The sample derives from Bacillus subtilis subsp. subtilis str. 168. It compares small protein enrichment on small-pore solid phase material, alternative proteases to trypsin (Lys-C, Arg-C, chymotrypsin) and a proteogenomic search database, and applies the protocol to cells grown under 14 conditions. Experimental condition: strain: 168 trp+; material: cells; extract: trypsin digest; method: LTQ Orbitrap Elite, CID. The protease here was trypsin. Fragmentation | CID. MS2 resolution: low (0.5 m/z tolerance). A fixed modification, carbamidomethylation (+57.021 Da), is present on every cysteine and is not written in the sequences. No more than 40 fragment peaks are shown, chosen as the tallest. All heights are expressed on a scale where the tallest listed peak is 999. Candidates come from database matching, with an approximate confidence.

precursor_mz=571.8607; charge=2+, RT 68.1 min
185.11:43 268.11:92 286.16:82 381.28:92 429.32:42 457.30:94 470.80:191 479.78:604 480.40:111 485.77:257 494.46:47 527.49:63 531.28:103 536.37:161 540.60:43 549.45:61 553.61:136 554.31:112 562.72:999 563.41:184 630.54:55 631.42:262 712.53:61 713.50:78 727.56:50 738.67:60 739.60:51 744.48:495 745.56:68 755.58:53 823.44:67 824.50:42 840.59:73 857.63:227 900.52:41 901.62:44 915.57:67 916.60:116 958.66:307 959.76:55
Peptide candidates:
* ALTILNELKK - 0.99
Chemical formula: C52H95N13O15
Monoisotopic mass: 1141.7071 Da
Bonds covered: 6 of 9
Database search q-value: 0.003
Taxon: Bacillus subtilis
Precursor neutral mass: 1141.707 Da
Peak labels: y5 (631.42), y6 (744.48), y7 (857.63), y7^2 (429.32), y8 (958.66), y8^2 (479.78), y9^2 (536.37), b2 (185.11), b3 (286.16), b7 (755.58), y8-18^2 (470.80), y9-18^2 (527.49), b3-18 (268.11), b4-18 (381.28), b5-18 (494.46), precursor-18^2 (562.72), y6 13C (745.56), y8 13C (959.76)